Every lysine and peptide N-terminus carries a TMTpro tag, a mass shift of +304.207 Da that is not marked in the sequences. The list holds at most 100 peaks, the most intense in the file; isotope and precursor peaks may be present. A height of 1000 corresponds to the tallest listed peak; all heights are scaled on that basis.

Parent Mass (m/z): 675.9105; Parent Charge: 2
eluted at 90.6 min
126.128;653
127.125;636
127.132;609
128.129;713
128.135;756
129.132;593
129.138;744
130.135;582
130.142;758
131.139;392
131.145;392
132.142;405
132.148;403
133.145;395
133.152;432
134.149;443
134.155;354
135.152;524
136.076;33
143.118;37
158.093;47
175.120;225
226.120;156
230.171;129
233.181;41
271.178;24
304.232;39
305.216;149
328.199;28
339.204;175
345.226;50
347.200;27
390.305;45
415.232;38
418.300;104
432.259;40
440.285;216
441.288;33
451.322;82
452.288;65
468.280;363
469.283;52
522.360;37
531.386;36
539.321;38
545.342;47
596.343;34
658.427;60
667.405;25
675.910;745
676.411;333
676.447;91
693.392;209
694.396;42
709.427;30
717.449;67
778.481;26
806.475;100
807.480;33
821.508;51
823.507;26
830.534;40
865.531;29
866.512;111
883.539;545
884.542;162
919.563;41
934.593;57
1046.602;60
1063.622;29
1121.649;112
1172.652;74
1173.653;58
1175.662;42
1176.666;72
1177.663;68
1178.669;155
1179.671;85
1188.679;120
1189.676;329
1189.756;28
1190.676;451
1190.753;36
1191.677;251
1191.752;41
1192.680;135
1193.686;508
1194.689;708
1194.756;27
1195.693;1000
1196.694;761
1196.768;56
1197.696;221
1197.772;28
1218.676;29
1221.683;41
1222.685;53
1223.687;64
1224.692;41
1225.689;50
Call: YPQLLSGIR (confidence 99%)
Calculated mass: 1349.7992 Da
Precursor error: +5.4 ppm
Measured neutral mass: 1349.806 Da
Order not shown by the fragments: P2-Q3
Annotation: reporter ion at 126.128 | reporter ion at 127.125 | reporter ion at 127.132 | reporter ion at 128.129 | reporter ion at 128.135 | reporter ion at 129.132 | reporter ion at 129.138 | reporter ion at 130.135 | reporter ion at 130.142 | reporter ion at 131.139 | reporter ion at 131.145 | reporter ion at 132.142 | reporter ion at 132.148 | reporter ion at 133.145 | reporter ion at 133.152 | reporter ion at 134.149 | reporter ion at 134.155 | reporter ion at 135.152 | immonium Y at 136.076 | y1-NH3 at 158.093 | y1 at 175.120 | y2-NH3 at 271.178 | cleaved tag at 305.216 | y3-NH3 at 328.199 | internal-PQL at 339.204 | y3 at 345.226 | y4-NH3 at 415.232 | y4 at 432.259 | a1 at 440.285 | a1 M+1 at 441.288 | internal-PQLL at 452.288 | b1 at 468.280 | b1 M+1 at 469.283 | internal-PQLLS at 539.321 | y5 at 545.342 | internal-PQLLSG at 596.343 | y6 at 658.427 | p 2+ at 675.910 | p 2+ M+1 at 676.411 | b3 at 693.392 | b3 M+1 at 694.396 | a4 at 778.481 | b4 at 806.475 | b4 M+1 at 807.480 | y8-H2O at 865.531 | y8-NH3 at 866.512 | y8 at 883.539 | y8 M+1 at 884.542 | b5 at 919.563 | b7 at 1063.622

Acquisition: Taxonomy: Mus musculus. Sample details: run type: fraction series; material: cerebellum; fraction: 20. The proteins had been digested by trypsin. Instrument: Orbitrap Exploris 480, HCD.